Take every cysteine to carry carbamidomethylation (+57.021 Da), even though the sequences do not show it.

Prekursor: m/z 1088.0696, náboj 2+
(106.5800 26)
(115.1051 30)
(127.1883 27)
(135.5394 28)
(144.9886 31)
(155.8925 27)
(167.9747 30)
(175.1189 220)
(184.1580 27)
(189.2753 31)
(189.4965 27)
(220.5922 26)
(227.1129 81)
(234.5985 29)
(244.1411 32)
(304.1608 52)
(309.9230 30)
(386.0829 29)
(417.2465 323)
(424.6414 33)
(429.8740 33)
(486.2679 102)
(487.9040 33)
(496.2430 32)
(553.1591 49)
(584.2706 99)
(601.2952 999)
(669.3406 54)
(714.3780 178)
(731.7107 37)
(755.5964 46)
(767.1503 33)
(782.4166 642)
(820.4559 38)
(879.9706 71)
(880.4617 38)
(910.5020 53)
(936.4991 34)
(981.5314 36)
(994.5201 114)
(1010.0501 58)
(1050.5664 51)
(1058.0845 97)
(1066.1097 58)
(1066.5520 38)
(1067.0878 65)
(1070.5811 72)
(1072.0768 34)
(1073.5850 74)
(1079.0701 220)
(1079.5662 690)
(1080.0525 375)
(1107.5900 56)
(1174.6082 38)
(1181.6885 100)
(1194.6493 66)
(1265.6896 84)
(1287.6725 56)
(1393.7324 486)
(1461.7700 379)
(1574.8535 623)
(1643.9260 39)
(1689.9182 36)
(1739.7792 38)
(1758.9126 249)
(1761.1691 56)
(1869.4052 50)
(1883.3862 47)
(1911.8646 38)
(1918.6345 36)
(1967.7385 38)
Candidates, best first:
* SRLEDIPVASLPDLHDIER 99%
Modifications: none
Chemical formula: C94H155N27O32
Theoretical neutral mass: 2174.1331 Da
Error: -3.9 ppm
Intensity explained: 69%
Protein: Thyroglobulin (TG, P01266)
Residues: 1370-1388
Organism: Homo sapiens
Precursor neutral mass: 2174.125 Da
Peak annotations:
y1 +R: 175.12
y2 +E: 304.16
y3 +I: 417.25
y5 +HD: 669.34
y6 +L: 782.42
y9 +LPD: 1107.59
y13: 1461.77
y14 +I: 1574.85
b2 +SR: 244.14
b4 +LE: 486.27
b5 +D: 601.30
b6 +I: 714.38
b8 +PV: 910.50
b9 +A: 981.53
b13: 1393.73
b16 +LHD: 1758.91
b17^2 +I: 936.50
b2-17: 227.11
b5-17: 584.27
b10-18: 1050.57
precursor-18^2: 1079.07
precursor-17^2: 1079.57

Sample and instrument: The sample was obtained from Homo sapiens. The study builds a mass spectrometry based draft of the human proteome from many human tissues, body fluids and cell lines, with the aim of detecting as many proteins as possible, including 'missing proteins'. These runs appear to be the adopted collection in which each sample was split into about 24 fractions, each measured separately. Proteolysis: trypsin. MS2 fragmentation method: HCD.